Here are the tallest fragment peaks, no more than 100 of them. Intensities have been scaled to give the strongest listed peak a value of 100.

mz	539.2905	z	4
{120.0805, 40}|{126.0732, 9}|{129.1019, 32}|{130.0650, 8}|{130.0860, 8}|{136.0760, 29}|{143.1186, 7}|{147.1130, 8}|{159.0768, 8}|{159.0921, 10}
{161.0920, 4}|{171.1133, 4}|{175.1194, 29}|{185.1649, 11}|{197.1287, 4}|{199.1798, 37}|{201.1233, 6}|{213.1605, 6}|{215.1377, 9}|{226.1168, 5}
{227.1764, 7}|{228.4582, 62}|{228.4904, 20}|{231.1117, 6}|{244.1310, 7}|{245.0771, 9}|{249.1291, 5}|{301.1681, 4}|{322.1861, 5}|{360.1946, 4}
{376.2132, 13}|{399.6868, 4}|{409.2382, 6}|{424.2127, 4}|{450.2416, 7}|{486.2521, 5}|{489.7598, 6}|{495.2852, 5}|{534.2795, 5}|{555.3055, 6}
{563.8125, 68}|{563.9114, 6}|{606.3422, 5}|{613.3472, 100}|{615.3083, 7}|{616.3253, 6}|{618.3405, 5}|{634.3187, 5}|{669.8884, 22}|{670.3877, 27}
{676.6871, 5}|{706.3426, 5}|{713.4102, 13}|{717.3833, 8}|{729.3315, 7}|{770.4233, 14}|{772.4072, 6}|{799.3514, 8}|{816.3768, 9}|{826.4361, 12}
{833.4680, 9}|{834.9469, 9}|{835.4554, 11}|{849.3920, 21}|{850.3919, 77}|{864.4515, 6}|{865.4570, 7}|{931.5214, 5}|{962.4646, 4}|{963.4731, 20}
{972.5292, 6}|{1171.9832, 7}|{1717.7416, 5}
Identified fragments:
175.1194,y1 +R
450.2416,y3 +FQ
606.3422,y5 +GV
833.4680,y7 +VQ
495.2852,y8^2 +R
563.8125,y9^2 +H
376.2132,y9^3
613.3472,y10^2 +V
409.2382,y10^3
669.8884,y11^2 +I
713.4102,y12^2 +S
770.4233,y13^2 +N
834.9469,y14^2 +E
244.1310,b2 +KD
486.2521,b4 +EI
615.3083,b5 +E
729.3315,b6 +N
816.3768,b7 +S
972.5292,y8-NH3
555.3055,y9-NH3^2
826.4361,y14-NH3^2
226.1168,b2-H2O
799.3514,b7-NH3
399.6868,b7-H2O^2
185.1649,internal-IV-CO
201.1233,internal-SI
213.1605,internal-IV
245.0771,internal-DE
120.0805,imm. F
670.3877,y11^2 iso1
835.4554,y14^2 iso1
Assignment: KDEIENSIVHRVQGVFQR
Probability: 99%
Calculated monoisotopic mass: 2153.1341 Da
Mass error: -0.6 ppm
Share of listed intensity explained: 49%
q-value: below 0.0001
Stretches of unproven order: K1-D2, E3-I4, V12-Q13, G14-V15, F16-Q17

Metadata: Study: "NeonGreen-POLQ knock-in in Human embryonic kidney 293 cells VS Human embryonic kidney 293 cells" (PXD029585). Taxonomy: Homo sapiens. Sample conditions: strain: HEK-293T; material: nuclear extract; extract: mNeonGreen-Trap immunoprecipitation. Protein digestion was performed with trypsin. Mass spectrometer: Orbitrap Exploris 480. Fragmentation method: HCD.